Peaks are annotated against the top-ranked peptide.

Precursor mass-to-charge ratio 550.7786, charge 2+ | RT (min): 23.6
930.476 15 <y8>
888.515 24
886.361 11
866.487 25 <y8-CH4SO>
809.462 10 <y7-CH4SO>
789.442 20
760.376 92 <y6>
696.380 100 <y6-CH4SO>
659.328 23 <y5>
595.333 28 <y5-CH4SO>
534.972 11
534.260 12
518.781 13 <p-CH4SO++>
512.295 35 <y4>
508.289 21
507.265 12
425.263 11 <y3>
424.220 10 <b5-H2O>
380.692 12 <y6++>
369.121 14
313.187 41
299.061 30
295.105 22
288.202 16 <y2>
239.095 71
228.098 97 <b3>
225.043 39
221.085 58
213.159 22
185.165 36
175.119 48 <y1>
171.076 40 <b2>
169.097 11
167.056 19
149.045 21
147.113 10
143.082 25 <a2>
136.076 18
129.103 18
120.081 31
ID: [Delta:H(2)C(2)]-SGGITM[Oxidation]SHLR, uncertain
Neutral mass: 1099.543 Da

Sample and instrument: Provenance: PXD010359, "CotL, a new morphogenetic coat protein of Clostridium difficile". Taxonomy: Clostridioides difficile 630. Conditions of this sample: strain: 630; material: spores; extract: total spore proteins, urea 8 M. For digestion, trypsin was used. MS2 spectra: HCD, acquired on Q Exactive HF.